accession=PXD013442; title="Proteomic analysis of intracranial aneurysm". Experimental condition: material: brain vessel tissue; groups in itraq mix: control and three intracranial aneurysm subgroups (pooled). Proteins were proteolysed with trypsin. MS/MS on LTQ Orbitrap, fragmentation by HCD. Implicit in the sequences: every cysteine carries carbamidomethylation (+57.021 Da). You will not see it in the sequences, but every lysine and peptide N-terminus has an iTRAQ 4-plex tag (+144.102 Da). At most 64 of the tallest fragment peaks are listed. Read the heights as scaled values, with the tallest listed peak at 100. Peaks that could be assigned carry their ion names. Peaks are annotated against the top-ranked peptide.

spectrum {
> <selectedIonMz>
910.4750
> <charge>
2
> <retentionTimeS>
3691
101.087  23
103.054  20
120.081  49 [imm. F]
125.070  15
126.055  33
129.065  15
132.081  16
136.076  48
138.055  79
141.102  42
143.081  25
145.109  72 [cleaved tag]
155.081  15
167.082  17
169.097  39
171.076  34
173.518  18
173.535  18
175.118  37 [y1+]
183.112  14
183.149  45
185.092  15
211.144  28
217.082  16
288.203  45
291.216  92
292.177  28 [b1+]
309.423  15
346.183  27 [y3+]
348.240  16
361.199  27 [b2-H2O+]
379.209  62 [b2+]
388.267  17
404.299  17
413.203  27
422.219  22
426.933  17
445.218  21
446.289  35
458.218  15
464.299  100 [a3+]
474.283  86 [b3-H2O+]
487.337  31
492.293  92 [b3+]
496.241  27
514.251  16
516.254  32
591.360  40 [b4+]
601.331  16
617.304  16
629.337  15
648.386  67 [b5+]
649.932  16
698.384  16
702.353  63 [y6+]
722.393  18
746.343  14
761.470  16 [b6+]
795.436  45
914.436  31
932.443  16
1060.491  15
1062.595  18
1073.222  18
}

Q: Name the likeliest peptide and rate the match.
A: FSLVGIGGQDLNEGNR
Confidence in the match: 99%

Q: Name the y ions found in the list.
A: y1, y3 and y6.

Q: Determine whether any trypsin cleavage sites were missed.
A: Zero.

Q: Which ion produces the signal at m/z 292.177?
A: The peak at m/z 292.177 belongs to b1+, i.e. the first residue (F), charge 1+.

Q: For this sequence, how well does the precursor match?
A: The theoretical m/z is 910.4746, which gives an error of +0.5 ppm.